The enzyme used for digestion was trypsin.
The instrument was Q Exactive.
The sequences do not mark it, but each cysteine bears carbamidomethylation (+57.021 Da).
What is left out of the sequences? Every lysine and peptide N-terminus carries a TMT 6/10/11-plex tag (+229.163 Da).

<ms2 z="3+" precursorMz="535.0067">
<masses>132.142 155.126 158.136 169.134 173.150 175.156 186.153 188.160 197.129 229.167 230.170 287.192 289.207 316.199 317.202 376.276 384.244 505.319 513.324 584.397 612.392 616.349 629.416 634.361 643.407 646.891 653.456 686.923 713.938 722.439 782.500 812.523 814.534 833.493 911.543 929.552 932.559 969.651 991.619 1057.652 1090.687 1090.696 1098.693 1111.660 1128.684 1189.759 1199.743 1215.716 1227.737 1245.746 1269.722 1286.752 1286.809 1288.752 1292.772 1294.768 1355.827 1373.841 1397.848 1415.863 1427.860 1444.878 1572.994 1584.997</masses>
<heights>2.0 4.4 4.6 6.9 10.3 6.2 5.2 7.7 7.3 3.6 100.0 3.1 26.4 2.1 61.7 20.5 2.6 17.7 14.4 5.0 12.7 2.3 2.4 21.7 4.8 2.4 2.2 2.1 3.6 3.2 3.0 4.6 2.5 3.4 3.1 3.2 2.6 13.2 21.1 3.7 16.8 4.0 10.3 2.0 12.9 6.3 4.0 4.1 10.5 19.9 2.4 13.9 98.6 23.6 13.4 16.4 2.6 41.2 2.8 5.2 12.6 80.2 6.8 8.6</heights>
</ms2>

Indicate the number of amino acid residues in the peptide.
Residues: 8.

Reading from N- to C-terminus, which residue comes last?
Lysine, symbol K.

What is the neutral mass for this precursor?
With 1.00728 as the proton mass, (m/z − 1.00728) × 3 = 1601.998 Da.

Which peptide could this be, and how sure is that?
SPVVKEEK - 99%

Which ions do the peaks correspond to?
y1+ +K 376.276 | y2+ +E 505.319 | y3+ +E 634.361 | y4+ +K 991.619 | y5+ +V 1090.687 | y6+ +V 1189.759 | y7+ +P 1286.809 | b1+ +S 317.202 | b3+ +PV 513.324 | b4+ +V 612.392 | b5+ +K 969.651 | b6+ +E 1098.693 | b7+ +E 1227.737 | y3-H2O+ 616.349 | a1+ 289.207 | a4+ 584.397 | a7+ 1199.743 | internal PV-CO 169.134 | internal PV 197.129 | internal PVVK 653.456 | internal PVVKE 782.500 | internal PVVKEE 911.543 | intact tag 230.170

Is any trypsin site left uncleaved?
1 in total, after K5.

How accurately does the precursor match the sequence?
Calculated m/z 535.0060 implies an error of +1.4 ppm.

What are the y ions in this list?
y1, y2, y3, y4, y5, y6 and y7.